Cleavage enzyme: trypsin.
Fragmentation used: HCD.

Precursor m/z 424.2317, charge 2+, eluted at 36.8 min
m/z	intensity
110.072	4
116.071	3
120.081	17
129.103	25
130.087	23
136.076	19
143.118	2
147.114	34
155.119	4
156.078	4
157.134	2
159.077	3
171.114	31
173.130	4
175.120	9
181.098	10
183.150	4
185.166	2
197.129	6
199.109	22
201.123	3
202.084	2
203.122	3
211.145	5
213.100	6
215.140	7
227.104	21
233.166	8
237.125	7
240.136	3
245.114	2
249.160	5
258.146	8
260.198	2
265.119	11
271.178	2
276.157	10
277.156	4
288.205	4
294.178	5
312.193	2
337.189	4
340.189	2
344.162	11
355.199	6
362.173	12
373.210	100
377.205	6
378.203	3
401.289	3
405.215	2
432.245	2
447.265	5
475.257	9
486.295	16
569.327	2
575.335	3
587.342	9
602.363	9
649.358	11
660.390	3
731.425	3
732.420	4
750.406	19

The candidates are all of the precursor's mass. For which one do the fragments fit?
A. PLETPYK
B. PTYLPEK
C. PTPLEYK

Candidate B: PTYLPEK. b and y ions matched in the spectrum: 4 for A, 9 for B and 4 for C.

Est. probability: 99%
Peak annotations: {"147.11": "y1", "276.16": "y2", "373.21": "y3", "486.30": "y4", "649.36": "y5", "750.41": "y6", "199.11": "b2", "362.17": "b3", "475.26": "b4", "129.10": "y1-18", "130.09": "y1-17", "258.15": "y2-18", "355.20": "y3-18", "181.10": "b2-18", "344.16": "b3-18", "171.11": "a2", "447.27": "a4", "183.15": "internal LP-28", "211.15": "internal LP", "227.10": "internal PE", "237.13": "internal TY-28", "249.16": "internal YL-28", "265.12": "internal TY", "277.16": "internal YL", "340.19": "internal LPE", "378.20": "internal TYL", "136.08": "imm. Y"}